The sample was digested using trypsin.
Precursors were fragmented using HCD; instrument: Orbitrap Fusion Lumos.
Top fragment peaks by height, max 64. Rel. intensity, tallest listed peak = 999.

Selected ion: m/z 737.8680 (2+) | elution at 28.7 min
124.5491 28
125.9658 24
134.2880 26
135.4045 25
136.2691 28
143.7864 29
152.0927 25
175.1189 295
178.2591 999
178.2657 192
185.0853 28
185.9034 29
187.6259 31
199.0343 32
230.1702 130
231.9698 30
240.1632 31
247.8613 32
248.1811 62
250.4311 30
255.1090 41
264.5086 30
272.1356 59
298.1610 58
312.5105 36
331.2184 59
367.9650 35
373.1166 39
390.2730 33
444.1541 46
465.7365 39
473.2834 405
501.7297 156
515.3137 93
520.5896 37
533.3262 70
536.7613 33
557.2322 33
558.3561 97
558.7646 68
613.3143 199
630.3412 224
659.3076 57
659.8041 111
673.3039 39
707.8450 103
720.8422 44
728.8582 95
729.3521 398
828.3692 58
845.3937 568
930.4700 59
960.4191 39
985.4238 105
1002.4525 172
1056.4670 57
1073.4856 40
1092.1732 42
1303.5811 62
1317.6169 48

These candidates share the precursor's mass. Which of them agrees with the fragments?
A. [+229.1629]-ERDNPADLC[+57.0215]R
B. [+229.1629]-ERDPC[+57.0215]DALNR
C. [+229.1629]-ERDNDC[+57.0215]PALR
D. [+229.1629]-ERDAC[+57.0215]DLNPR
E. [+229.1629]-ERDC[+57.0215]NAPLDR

B - [+229.1629]-ERDPC[+57.0215]DALNR.

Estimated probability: 0.99
Explained peaks: [(175.12, "y1"), (230.17, "cleaved tag"), (272.14, "y2-NH3"), (331.22, "a1"), (373.12, "internal DPC[+57.0215]"), (444.15, "internal PC[+57.0215]DA"), (473.28, "y4"), (501.73, "b6++"), (515.31, "b2"), (558.76, "y9++"), (613.31, "b3-NH3"), (630.34, "b3"), (728.86, "parent-H2O++"), (729.35, "parent-NH3++"), (828.37, "y7-NH3"), (845.39, "y7"), (960.42, "y8"), (985.42, "b6-NH3"), (1002.45, "b6"), (1056.47, "b7-NH3"), (1073.49, "b7")]